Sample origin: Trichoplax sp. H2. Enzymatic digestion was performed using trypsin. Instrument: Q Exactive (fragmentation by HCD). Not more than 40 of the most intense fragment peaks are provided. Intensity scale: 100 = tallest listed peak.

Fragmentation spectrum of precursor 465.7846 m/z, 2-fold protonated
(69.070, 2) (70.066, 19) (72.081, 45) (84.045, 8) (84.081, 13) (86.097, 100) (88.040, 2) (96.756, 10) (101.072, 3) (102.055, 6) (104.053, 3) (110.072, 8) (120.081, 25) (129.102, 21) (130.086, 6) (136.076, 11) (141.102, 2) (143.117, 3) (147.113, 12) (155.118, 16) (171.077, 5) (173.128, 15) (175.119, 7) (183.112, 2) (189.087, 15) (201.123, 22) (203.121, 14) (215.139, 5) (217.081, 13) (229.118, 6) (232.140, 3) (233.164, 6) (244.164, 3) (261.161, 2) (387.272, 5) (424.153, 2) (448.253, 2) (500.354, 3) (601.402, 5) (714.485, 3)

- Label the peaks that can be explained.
  - 72.081: imm V
- 84.045: imm E-H2O
- 86.097: imm L/I
- 102.055: imm E
- 175.119: y1
- 189.087: a2
- 215.139: internal LT
- 217.081: b2
- 387.272: y3
- 500.354: y4
- 601.402: y5
- 714.485: y6

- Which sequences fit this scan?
  SELTLIVR
Reliability: 99%
Lower-ranked matches: none

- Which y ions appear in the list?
  y1, y3, y4, y5 and y6.

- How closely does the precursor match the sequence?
  With a calculated m/z of 465.7846, the error comes to +0.1 ppm.

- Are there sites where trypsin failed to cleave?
  No, none.

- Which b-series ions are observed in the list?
  b2.